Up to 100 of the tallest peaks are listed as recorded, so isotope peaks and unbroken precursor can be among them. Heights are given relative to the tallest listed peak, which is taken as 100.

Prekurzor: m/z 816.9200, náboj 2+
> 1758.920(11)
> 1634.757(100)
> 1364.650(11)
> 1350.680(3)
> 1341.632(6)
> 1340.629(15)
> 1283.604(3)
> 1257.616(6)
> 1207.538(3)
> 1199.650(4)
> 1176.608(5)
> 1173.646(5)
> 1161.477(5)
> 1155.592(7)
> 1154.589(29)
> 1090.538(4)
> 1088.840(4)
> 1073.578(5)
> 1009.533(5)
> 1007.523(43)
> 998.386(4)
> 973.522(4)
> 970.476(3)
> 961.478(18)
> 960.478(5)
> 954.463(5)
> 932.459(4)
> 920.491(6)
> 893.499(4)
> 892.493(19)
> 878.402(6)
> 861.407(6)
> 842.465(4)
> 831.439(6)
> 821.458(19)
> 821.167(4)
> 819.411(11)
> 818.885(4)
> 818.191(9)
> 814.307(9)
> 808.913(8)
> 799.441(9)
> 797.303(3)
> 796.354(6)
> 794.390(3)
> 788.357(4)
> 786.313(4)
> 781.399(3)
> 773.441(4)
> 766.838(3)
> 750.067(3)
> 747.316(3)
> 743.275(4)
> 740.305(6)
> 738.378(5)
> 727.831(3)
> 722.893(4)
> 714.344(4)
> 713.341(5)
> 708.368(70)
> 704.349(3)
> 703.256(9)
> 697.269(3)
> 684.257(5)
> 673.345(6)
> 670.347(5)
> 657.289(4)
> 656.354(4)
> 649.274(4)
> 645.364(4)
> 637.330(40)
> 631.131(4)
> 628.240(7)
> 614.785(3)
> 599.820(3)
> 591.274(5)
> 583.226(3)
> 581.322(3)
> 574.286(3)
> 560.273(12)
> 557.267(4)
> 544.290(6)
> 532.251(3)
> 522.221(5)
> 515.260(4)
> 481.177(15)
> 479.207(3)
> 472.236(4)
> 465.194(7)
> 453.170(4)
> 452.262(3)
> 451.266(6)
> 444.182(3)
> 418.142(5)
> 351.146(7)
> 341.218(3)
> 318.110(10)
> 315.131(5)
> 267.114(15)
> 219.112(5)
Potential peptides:
  ASSSQVLVFSYIGM(+15.99)K, probability 90%
Elemental formula: C73H117N17O23S
Share of listed intensity explained: 6%
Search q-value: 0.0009
Measured neutral mass: 1631.825 Da
Residues the ladder does not order: S2-V6, F9-K15
Assignments:
861.41  y7
960.48  y8
1073.58  y9
781.40  y14++
560.27  b6
673.35  b7
472.24  y8-NH3++
315.13  b4-H2O

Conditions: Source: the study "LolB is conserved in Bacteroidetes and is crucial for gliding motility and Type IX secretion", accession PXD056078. Material from Flavobacterium johnsoniae was analysed. For digestion, trypsin was used. The mass spectrometer used for acquisition was timsTOF Pro.